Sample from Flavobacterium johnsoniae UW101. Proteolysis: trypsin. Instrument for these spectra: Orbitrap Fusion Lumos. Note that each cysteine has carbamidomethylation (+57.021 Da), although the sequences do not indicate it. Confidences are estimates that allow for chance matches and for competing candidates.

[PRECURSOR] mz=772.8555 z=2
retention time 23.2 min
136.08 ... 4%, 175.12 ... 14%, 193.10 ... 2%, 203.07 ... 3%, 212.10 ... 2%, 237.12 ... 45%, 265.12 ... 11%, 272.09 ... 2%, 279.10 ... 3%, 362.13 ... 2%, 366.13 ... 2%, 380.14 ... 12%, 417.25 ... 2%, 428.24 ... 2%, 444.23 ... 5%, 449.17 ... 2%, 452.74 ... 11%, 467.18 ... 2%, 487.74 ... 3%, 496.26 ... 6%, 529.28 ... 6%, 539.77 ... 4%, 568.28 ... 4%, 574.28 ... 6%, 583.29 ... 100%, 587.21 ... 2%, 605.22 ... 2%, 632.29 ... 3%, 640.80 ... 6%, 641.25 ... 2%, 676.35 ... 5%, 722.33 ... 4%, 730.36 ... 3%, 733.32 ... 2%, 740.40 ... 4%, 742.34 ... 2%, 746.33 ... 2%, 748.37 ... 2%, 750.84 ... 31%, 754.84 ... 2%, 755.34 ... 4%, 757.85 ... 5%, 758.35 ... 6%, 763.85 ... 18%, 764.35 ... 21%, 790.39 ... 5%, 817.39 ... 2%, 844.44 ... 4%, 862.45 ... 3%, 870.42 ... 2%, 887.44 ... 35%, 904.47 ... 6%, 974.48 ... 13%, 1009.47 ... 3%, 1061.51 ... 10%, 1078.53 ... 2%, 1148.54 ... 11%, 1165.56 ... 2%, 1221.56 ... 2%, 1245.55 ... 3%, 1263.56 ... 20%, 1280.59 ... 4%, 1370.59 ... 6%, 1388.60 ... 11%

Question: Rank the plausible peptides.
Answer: TYDSSSPNFTNRR
Estimated confidence: 99%
Also possible: -

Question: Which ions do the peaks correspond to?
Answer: 136.08 -> imm. Y, 175.12 -> y1, 203.07 -> internal DS, 212.10 -> internal PN, 237.12 -> a2, 265.12 -> b2, 279.10 -> internal YD, 362.13 -> b3-H2O, 366.13 -> internal YDS, 380.14 -> b3, 428.24 -> y3-NH3, 444.23 -> y7-NH3++, 449.17 -> b4-H2O, 452.74 -> y7++, 467.18 -> b4, 487.74 -> y8-NH3++, 496.26 -> y8++, 529.28 -> y4-NH3, 539.77 -> y9++, 574.28 -> y10-H2O++, 583.29 -> y10++, 632.29 -> y11-NH3++, 640.80 -> y11++, 641.25 -> b6, 676.35 -> y5-NH3, 722.33 -> y12++, 730.36 -> internal PNFTNR, 763.85 -> prec-H2O++, 764.35 -> prec-NH3++, 790.39 -> y6-NH3, 887.44 -> y7-NH3, 904.47 -> y7, 974.48 -> y8-NH3, 1061.51 -> y9-NH3, 1078.53 -> y9, 1148.54 -> y10-NH3, 1165.56 -> y10, 1263.56 -> y11-NH3, 1280.59 -> y11, 1370.59 -> b12

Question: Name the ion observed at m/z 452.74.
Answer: The peak at m/z 452.74 is the ion y7++, which here means the last 7 residues (PNFTNRR), charge 2+.

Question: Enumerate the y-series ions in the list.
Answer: y1, y7, y8, y9, y10, y11 and y12.